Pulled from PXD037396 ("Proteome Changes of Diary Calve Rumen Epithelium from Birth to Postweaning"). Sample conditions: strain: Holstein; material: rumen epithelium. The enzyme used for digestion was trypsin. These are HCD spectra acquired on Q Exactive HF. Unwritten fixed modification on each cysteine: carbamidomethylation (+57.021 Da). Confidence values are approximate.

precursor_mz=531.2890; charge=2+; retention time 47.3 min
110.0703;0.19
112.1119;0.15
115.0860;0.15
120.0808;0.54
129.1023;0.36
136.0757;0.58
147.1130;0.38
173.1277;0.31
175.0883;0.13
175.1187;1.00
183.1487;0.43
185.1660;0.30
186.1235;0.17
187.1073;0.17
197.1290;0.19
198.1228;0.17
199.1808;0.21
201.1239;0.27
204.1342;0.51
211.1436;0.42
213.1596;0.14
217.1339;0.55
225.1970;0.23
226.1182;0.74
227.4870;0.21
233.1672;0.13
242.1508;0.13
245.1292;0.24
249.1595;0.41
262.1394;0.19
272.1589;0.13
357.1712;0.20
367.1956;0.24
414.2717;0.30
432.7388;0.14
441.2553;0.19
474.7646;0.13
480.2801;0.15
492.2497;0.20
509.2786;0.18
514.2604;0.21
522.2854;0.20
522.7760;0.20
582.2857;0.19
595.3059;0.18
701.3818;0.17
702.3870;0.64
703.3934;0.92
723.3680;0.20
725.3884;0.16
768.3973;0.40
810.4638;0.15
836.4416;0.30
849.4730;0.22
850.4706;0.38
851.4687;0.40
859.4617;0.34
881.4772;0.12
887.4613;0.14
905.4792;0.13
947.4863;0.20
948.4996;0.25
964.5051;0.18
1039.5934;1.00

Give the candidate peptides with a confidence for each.
PQIQDLYGK (prob. 90%)

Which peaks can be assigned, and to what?
147.1130,y1
204.1342,y2
367.1956,y3
480.2801,y4
595.3059,y5
723.3680,y6
836.4416,y7
964.5051,y8
226.1182,b2
582.2857,b5
129.1023,y1-H2O
186.1235,y2-H2O
187.1073,y2-NH3
947.4863,y8-NH3
198.1228,a2
522.7760,parent-NH3²⁺
136.0757,immonium Y

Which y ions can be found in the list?
y1, y2, y3, y4, y5, y6, y7 and y8.

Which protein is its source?
Ras GTPase-activating-like protein IQGAP1 (IQGAP1, A0A3Q1MIB0), residues 166 to 174.